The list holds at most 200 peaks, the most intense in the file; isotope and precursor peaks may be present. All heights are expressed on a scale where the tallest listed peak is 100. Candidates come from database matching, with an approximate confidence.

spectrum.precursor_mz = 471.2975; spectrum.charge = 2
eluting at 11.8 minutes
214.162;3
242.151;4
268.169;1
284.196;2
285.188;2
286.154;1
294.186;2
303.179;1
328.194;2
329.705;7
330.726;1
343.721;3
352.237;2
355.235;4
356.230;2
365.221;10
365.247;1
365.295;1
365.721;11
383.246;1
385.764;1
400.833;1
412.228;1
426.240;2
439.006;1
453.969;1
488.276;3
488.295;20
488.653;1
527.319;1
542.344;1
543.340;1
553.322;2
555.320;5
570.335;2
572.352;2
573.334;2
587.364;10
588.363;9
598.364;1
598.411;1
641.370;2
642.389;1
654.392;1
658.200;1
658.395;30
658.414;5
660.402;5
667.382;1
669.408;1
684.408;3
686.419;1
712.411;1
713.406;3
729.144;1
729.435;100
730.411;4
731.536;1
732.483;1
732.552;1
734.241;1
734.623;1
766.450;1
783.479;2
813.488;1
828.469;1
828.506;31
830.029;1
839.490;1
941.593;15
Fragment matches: 303.179 = y3; 488.295 = y4; 587.364 = y5; 294.186 = y5++; 658.395 = y6; 329.705 = y6++; 729.435 = y7; 365.221 = y7++; 828.506 = y8; 284.196 = b3; 355.235 = b4; 286.154 = y3-NH3; 570.335 = y5-NH3; 641.370 = y6-NH3; 712.411 = y7-NH3; 941.593 = parent; 242.151 = internal-VAA; 356.230 = internal-AVK[Carbamidomethyl]
Peptide candidates:
1) IVAAVK[Carbamidomethyl]GAR (prob. 70%)
Precursor neutral mass: 940.580 Da

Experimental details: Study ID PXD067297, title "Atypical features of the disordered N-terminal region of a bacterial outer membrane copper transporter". The sample was sourced from Caulobacter vibrioides NA1000. Experimental condition: strain: NA1000; medium: PYE. For digestion, trypsin was used. Instrument = timsTOF Pro.